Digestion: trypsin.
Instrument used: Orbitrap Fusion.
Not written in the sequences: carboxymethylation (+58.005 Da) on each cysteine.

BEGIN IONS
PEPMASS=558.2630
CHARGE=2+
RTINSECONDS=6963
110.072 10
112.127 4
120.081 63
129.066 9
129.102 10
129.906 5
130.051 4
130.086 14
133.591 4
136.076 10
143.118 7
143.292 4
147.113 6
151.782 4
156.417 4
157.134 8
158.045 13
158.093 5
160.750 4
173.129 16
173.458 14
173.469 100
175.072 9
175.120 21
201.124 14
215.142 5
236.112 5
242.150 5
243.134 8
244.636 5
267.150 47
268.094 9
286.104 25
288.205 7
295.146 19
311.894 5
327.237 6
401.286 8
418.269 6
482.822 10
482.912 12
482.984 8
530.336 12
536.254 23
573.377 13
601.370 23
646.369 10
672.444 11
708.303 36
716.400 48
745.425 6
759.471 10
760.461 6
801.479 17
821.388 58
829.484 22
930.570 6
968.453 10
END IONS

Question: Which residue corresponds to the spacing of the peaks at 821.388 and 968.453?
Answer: The two peaks differ by 147.065; this matches phenylalanine (F), residue mass 147.068.

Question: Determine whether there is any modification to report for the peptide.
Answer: Negative.

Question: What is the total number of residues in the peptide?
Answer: Peptide length = 9 residues.

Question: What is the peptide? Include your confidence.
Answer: FFLGDLCSR (99%)

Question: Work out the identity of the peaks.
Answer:
m/z 175.120: y1
m/z 536.254: y4
m/z 708.303: y6
m/z 821.388: y7
m/z 968.453: y8
m/z 295.146: b2
m/z 158.093: y1-NH3
m/z 267.150: a2
m/z 120.081: imm F

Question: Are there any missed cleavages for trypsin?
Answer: No site was missed.

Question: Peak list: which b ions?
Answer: b2.